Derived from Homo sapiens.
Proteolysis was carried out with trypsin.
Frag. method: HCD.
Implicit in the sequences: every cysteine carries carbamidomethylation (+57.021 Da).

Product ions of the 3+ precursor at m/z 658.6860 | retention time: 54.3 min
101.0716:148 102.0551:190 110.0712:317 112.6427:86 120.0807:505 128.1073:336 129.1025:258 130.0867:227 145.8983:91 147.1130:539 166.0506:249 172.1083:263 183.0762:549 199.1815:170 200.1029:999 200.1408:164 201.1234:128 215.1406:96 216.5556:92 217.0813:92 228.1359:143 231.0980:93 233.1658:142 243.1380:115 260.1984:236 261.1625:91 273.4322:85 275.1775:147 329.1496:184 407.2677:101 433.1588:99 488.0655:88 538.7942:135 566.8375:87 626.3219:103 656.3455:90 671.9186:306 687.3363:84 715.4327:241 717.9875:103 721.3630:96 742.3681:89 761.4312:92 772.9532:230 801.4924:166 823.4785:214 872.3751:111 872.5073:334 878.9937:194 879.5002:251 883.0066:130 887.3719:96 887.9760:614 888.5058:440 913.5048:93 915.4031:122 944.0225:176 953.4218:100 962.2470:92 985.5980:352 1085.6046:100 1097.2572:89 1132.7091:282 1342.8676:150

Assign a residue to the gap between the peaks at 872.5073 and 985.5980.
Gap 113.0907: leucine or isoleucine (L/I), residue mass 113.0841.

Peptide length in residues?
17 residues in total.

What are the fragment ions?
y1 147.11; y2 260.20; y3 407.27; y7 872.51; y8 985.60; y9²⁺ 566.84; y12²⁺ 715.43; y15²⁺ 887.98; b2 200.10; b3 329.15; y1-H2O 129.10; y1-NH3 130.09; b2-NH3 183.08; a2 172.11; TD internal 217.08; ET internal 231.10; LF-CO internal 233.17; LF internal 261.16; ETDS internal 433.16; Imm-Q 101.07; Imm-E 102.06; Imm-H 110.07; Imm-F 120.08

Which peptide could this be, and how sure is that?
1) AQETDSPLFLATRHFLK - almost certain

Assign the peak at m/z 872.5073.
The signal at m/z 872.5073 is annotated y7: the last 7 residues (ATRHFLK), charge 1+.